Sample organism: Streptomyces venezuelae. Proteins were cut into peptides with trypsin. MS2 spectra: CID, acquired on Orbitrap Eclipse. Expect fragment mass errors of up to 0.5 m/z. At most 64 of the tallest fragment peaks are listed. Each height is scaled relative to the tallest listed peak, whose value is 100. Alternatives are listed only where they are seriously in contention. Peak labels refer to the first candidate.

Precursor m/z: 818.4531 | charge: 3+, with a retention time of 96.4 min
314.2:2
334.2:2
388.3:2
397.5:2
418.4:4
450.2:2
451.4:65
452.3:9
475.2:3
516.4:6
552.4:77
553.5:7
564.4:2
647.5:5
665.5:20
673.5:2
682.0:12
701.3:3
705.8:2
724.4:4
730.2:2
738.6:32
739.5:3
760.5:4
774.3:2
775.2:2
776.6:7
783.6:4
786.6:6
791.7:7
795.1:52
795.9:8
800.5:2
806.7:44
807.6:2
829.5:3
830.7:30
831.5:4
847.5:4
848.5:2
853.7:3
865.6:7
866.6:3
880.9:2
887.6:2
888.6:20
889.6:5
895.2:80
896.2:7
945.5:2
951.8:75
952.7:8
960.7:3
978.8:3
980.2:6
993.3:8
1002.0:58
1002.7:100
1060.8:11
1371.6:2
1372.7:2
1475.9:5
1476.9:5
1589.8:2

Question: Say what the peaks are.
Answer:
451.4	y1
552.4	y2
665.5	y3
865.6	y5
783.6	y11^2
418.4	b1
760.5	b4
888.6	b5
682.0	b9^2
1475.9	b10
738.6	b10^2
795.1	b11^2
830.7	b12^2
895.2	b13^2
951.8	b14^2
1002.0	b15^2
647.5	y3-H2O
776.6	y4-H2O
960.7	y6-H2O
993.3	b15-H2O^2
452.3	y1 13C
553.5	y2 13C
866.6	y5 13C
889.6	b5 13C
1476.9	b10 13C

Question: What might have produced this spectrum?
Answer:
#1 (+304.21)-IDLNQPM(+15.99)DDILAELTK(+304.21) (almost certain)

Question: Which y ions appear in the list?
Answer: y1, y2, y3, y5 and y11.